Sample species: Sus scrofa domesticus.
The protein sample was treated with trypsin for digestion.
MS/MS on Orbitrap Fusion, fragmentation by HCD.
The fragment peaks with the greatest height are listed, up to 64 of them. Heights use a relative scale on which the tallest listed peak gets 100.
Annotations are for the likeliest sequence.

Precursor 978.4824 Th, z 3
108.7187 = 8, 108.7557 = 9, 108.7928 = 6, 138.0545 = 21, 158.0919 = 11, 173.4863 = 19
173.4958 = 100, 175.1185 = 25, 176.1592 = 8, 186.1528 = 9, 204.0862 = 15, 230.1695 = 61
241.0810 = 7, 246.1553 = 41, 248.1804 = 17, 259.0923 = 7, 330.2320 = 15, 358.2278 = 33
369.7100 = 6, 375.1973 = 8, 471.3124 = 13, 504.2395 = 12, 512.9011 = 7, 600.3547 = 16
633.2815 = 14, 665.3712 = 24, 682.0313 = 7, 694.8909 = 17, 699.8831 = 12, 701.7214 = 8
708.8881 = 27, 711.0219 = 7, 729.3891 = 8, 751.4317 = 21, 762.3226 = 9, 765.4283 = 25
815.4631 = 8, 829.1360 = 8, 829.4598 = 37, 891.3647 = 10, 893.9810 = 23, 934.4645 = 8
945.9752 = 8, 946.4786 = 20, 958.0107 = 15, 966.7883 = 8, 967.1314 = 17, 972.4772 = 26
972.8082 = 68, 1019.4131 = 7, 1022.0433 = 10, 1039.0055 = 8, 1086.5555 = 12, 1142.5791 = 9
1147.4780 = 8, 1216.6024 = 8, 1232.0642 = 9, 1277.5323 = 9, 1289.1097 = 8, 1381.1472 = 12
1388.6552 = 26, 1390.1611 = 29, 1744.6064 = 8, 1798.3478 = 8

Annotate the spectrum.
175.1185 [y1]; 246.1553 [y2]; 375.1973 [y3]; 504.2395 [y4]; 633.2815 [y5]; 762.3226 [y6]; 891.3647 [y7]; 1147.4780 [y9]; 1232.0642 [y18²⁺]; 358.2278 [b1]; 471.3124 [b2]; 600.3547 [b3]; 729.3891 [b4]; 665.3712 [b7²⁺]; 708.8881 [b8²⁺]; 765.4283 [b9²⁺]; 829.4598 [b10²⁺]; 893.9810 [b11²⁺]; 958.0107 [b12²⁺]; 1022.0433 [b13²⁺]; 1086.5555 [b14²⁺]; 158.0919 [y1-NH3]; 699.8831 [b8-H2O²⁺]; 330.2320 [a1]; 972.4772 [precursor-H2O³⁺]; 972.8082 [precursor-NH3³⁺]; 241.0810 [int. EE-H2O]; 259.0923 [int. EE]; 230.1695 [cleaved tag]

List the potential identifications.
(tmt)-QLEEEK(tmt)NSLQEQQEEEEEAR (confidence 0.99)